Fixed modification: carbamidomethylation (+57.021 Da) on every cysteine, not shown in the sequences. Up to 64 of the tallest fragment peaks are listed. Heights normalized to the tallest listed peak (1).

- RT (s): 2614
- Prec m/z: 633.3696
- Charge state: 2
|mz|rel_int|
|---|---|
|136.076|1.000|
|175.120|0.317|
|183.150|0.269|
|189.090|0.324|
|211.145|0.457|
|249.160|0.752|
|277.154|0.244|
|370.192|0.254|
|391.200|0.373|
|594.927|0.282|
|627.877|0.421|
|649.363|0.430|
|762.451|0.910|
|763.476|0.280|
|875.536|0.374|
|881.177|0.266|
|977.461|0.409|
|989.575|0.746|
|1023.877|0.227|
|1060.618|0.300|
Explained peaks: y1 175.120 | y5 649.363 | y6 762.451 | y7 875.536 | y8 989.575 | b2 277.154 | b3 391.200 | a2 249.160 | imm(Y) 136.076
Proposed peptide: LYNIIFDVIR
Confidence: 0.99
Formula: C61H96N14O15
Mass error: +5.3 ppm
Share of listed intensity explained: 60%
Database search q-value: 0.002

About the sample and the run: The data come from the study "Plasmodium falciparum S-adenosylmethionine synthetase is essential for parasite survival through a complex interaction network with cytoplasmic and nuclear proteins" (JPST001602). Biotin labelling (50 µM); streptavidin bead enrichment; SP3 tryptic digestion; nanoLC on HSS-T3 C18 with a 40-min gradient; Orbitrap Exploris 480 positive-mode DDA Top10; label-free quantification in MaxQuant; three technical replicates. The digesting enzyme was trypsin. Ions fragmented via HCD.